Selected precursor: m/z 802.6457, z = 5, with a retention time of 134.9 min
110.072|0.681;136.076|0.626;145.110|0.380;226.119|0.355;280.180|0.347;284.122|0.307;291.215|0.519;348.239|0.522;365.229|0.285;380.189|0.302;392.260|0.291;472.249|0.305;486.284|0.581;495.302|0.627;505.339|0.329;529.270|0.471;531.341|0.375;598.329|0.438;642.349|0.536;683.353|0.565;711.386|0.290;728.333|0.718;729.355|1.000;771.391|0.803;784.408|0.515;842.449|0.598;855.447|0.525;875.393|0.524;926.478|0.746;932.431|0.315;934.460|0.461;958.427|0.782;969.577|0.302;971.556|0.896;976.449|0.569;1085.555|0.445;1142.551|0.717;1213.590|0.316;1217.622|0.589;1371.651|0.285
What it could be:
#1 (itraq4)-K(itraq4)NPTLEIPAGATVDVTFINTNK(itraq4)GFGHSFDITK(itraq4) 60%
#2 none of these 40%
Peak assignments: 971.556: b6; 110.072: imm(H); 486.284: b6(2+); 291.215: y1; 531.341: b2; 505.339: y3; 392.260: y2; 365.229: b4(2+)

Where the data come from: The sample was taken from Acidithiobacillus ferrooxidans ATCC 53993. The sample: strain: ATCC 53993; material: cells; itraq mix: control (114), adapted to 100 mM CdSO4 (115), 60 min shock in 75 mM CdSO4 (116). The protease used was trypsin. The data come from TripleTOF 5600.